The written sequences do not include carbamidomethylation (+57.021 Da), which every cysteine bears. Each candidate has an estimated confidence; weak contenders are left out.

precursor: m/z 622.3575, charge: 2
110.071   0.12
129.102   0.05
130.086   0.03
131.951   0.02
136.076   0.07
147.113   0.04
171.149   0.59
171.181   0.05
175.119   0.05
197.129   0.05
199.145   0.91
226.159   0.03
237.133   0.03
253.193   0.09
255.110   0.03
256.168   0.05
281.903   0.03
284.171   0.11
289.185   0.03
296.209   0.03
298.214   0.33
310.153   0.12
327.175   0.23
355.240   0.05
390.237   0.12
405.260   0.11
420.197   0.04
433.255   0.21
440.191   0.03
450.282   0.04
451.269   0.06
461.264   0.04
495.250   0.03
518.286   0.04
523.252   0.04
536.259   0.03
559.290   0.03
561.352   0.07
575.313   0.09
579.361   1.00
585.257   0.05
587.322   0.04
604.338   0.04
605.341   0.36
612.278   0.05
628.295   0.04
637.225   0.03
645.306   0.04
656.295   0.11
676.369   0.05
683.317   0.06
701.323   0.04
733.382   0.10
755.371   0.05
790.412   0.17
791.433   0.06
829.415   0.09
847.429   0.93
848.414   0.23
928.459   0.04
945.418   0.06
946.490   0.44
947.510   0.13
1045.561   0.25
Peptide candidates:
#1 VVVVGGGTGGATAAK [0.99]
PTMs: none; Monoisotopic mass: 1242.6932 Da; Precursor mass error: +5.8 ppm; Bond coverage: 12 of 14; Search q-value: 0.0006; Measured neutral mass: 1242.700 Da
Peak labels: y_11 = 847.429, b_2 = 199.145, a_2 = 171.149, y_12 = 946.490, b_3 = 298.214, y_13 = 1045.561, y_10 = 790.412, y_4 = 390.237, y_9 = 733.382, y_7 = 575.313, y_11-H2O = 829.415, y_8 = 676.369, int. VVG = 256.168, y_1-H2O = 129.102, y_1 = 147.113, y_5 = 461.264, y_6 = 518.286, y_3 = 289.185, y_1-NH3 = 130.086

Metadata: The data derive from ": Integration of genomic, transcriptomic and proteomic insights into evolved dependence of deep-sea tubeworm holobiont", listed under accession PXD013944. Enzyme: trypsin. Instrument: LTQ Orbitrap.